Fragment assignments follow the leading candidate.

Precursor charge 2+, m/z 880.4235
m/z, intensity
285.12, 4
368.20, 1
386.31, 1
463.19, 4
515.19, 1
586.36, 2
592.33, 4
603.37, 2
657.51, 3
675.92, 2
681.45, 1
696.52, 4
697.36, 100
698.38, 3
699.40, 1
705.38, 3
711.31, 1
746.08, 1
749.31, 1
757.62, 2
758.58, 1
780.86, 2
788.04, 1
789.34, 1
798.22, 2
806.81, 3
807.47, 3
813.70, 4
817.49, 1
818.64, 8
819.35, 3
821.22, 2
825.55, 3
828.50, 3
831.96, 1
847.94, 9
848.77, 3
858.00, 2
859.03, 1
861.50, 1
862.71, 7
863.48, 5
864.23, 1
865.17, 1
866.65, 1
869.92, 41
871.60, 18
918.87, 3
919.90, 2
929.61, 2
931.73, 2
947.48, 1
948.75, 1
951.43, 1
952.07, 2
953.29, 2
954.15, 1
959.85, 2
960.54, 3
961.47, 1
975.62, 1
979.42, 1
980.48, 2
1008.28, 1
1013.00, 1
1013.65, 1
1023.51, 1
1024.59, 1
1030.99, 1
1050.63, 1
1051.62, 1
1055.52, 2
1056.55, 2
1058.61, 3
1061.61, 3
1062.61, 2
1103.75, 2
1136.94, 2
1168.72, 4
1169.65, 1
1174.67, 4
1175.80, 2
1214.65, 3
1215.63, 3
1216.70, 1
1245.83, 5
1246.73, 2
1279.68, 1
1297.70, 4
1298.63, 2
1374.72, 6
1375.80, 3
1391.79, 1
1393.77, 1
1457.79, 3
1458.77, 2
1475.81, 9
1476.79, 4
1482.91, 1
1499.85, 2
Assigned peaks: 463.19 [y4], 592.33 [y5 +E], 705.38 [y6 +L], 818.64 [y7 +L], 1061.61 [y9 +NE], 1174.67 [y10 +L], 1245.83 [y11 +A], 1374.72 [y12 +E], 1475.81 [y13 +T], 285.12 [b2 +FH], 1055.52 [b9], 1168.72 [b10 +L], 1297.70 [b11 +E], 1457.79 [y13-18], 871.60 [p-18^2+], 1056.55 [b9 isotope], 1062.61 [y9 isotope], 1169.65 [b10 isotope], 1175.80 [y10 isotope], 1246.73 [y11 isotope], 1298.63 [b11 isotope], 1375.80 [y12 isotope], 1476.79 [y13 isotope]
Interpretation: FHTEALNELLESDNK (0.99)
Mods: none | Theoretical neutral mass: 1758.8424 Da | Intensity explained: 25% | Bonds covered: 9 of 14 | Taxon: Chlamydomonas reinhardtii | Neutral mass: 1758.832 Da

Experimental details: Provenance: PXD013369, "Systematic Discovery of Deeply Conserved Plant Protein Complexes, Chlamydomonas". Sample: Chlamydomonas reinhardtii. Proteolysis was carried out with trypsin. MS2 resolution: low (0.5 m/z tolerance).